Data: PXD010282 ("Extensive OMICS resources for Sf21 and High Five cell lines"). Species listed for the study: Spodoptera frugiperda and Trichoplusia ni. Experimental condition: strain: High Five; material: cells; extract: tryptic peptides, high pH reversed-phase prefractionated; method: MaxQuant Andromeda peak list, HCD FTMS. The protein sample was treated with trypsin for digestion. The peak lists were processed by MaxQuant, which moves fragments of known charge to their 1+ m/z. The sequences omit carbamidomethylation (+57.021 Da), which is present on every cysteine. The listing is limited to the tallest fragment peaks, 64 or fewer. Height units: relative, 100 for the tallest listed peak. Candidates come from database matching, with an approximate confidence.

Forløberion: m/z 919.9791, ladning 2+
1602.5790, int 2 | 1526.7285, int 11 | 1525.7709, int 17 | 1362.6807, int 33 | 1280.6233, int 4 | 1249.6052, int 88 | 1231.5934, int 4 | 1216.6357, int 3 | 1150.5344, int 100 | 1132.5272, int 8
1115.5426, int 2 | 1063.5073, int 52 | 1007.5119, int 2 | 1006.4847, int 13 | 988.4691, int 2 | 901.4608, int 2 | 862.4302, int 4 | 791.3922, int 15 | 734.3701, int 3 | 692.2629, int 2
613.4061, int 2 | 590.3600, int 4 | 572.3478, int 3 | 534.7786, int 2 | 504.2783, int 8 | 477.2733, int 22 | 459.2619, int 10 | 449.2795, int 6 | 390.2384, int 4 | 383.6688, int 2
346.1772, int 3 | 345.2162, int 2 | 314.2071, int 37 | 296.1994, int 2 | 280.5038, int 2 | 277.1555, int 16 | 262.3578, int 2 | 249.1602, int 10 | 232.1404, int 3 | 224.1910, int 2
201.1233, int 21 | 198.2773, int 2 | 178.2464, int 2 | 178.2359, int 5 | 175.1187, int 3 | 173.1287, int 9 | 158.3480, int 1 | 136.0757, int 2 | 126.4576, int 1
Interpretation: SIIYIVSGSGAGTETVER (0.99)
PTMs: none | Precursor mass error: +0.8 ppm | Share of listed intensity explained: 89% | Backbone bonds with an ion: 12 of 17 | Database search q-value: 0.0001
Peak assignments:
1602.5790, int 2 "unknown" | 1526.7285, int 11 "unknown" | 1525.7709, int 17 "y15" | 1362.6807, int 33 "y14" | 1280.6233, int 4 "unknown" | 1249.6052, int 88 "y13" | 1231.5934, int 4 "y13-H2O" | 1216.6357, int 3 "unknown" | 1150.5344, int 100 "y12" | 1132.5272, int 8 "y12-H2O"
1115.5426, int 2 "unknown" | 1063.5073, int 52 "y11" | 1007.5119, int 2 "unknown" | 1006.4847, int 13 "y10" | 988.4691, int 2 "y10-H2O" | 901.4608, int 2 "unknown" | 862.4302, int 4 "y8" | 791.3922, int 15 "y7" | 734.3701, int 3 "y6" | 692.2629, int 2 "unknown"
613.4061, int 2 "unknown" | 590.3600, int 4 "b5" | 572.3478, int 3 "b5-H2O" | 534.7786, int 2 "unknown" | 504.2783, int 8 "y4" | 477.2733, int 22 "b4" | 459.2619, int 10 "b4-H2O" | 449.2795, int 6 "a4" | 390.2384, int 4 "internal IIY" | 383.6688, int 2 "unknown"
346.1772, int 3 "unknown" | 345.2162, int 2 "unknown" | 314.2071, int 37 "b3" | 296.1994, int 2 "b3-H2O" | 280.5038, int 2 "unknown" | 277.1555, int 16 "internal IY" | 262.3578, int 2 "unknown" | 249.1602, int 10 "internal IY-CO" | 232.1404, int 3 "unknown" | 224.1910, int 2 "unknown"
201.1233, int 21 "b2" | 198.2773, int 2 "unknown" | 178.2464, int 2 "unknown" | 178.2359, int 5 "unknown" | 175.1187, int 3 "y1" | 173.1287, int 9 "a2" | 158.3480, int 1 "unknown" | 136.0757, int 2 "imm Y" | 126.4576, int 1 "unknown"